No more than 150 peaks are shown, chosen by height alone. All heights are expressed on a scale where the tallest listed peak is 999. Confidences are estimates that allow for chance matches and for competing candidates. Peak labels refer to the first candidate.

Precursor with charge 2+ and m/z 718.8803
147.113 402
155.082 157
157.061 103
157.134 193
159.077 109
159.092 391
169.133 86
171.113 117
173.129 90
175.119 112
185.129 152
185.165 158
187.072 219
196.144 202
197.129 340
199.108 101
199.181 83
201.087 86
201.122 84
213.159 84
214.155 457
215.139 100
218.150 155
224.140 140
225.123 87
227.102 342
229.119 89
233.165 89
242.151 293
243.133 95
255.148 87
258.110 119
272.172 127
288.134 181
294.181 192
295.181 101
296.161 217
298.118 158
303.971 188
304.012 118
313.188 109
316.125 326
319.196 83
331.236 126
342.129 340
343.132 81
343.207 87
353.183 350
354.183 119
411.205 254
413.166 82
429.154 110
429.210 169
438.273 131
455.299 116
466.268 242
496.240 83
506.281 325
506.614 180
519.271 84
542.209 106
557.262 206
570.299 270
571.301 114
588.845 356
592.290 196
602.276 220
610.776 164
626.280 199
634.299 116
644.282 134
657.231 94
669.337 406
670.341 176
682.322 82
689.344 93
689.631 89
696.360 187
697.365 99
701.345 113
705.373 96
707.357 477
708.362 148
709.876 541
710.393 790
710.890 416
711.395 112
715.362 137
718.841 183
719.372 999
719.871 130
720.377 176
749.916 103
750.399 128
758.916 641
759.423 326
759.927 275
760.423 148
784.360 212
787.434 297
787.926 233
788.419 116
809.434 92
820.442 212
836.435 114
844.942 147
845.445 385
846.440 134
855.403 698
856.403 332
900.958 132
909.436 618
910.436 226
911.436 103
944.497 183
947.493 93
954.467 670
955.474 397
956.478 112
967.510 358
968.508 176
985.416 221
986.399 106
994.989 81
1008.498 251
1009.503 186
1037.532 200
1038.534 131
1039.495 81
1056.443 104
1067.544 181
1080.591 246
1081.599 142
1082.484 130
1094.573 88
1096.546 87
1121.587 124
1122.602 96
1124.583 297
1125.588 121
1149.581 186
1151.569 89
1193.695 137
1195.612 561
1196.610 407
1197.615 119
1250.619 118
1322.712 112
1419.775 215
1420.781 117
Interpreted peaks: 175.12 [y1]; 214.16 [a2]; 224.14 [b2-H2O]; 225.12 [b2-NH3]; 242.15 [b2]; 255.15 [y2-NH3]; 272.17 [y2]; 296.16 [b3-NH3]; 313.19 [b3]; 343.21 [y3]; 353.18 [b4-NH3]; 354.18 [b4-NH3 iso1]; 466.27 [b5-NH3]; 669.34 [y5]; 670.34 [y5 iso1]; 709.88 [prec-H2O^2]; 784.36 [y6]; 855.40 [y7]; 856.40 [y7 iso1]; 954.47 [y8]; 955.47 [y8 iso1]; 956.48 [y8 iso2]; 1067.54 [y9]; 1124.58 [y10]; 1125.59 [y10 iso1]; 1195.61 [y11]; 1196.61 [y11 iso1]; 1197.62 [y11 iso2]
Likeliest peptide: QLAGLVADYYAPR (near certain)
Calculated monoisotopic mass: 1435.7460 Da; Precursor error: +0.1 ppm; Matched intensity: 25%; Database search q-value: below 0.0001; Taxon: Bos taurus; Observed mass: 1435.746 Da; Order not shown by the fragments: Q1-L2

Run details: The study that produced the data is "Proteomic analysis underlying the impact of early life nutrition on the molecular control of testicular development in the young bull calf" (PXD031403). Species: Bos taurus. The sample: material: testes parenchyma. The peptides result from digestion with trypsin. Note that the data were acquired on Q Exactive with HCD fragmentation.